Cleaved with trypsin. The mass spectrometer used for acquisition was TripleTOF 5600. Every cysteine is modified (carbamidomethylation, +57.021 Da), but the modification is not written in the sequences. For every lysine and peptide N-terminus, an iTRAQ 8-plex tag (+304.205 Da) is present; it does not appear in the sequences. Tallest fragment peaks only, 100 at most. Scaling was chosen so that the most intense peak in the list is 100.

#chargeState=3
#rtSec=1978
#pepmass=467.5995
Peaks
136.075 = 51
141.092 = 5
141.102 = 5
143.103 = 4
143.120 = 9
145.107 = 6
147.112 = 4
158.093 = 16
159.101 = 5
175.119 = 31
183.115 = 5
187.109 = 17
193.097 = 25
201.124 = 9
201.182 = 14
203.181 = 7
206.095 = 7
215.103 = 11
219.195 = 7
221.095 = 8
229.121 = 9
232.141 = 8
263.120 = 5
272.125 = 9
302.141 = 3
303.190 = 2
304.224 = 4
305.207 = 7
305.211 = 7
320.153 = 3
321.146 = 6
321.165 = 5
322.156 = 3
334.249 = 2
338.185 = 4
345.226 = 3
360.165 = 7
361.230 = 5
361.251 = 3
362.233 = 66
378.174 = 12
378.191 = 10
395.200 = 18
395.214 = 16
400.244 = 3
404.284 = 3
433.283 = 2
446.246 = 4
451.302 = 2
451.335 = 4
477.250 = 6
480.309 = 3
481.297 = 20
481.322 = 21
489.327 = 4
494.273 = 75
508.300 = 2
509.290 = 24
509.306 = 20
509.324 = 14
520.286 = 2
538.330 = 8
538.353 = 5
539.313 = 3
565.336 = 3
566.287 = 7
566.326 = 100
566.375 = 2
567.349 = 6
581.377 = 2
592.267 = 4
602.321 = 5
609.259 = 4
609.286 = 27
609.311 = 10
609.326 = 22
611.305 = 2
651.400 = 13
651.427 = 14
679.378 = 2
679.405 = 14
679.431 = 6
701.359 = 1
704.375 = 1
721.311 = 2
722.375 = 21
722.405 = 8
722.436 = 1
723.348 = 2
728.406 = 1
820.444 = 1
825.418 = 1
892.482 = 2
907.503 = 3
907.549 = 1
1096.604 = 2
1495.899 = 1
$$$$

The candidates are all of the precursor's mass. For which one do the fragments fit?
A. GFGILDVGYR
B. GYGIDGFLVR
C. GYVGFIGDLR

A

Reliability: near certain
Peak annotations: y1 (175.119), y2 (338.185), y3 (395.200), y4 (494.273), y5 (609.311), y6 (722.375), y8 (892.482), y9^2 (520.286), b1 (362.233), b2 (509.306), b3 (566.326), b4 (679.405), b6 (907.503), y1-17 (158.093), y3-17 (378.174), y4-17 (477.250), y5-17 (592.267), y6-18 (704.375), a3 (538.330), internal DV-28 (187.109), internal DV (215.103), internal DVG (272.125), imm Y (136.075), cleaved tag (305.211)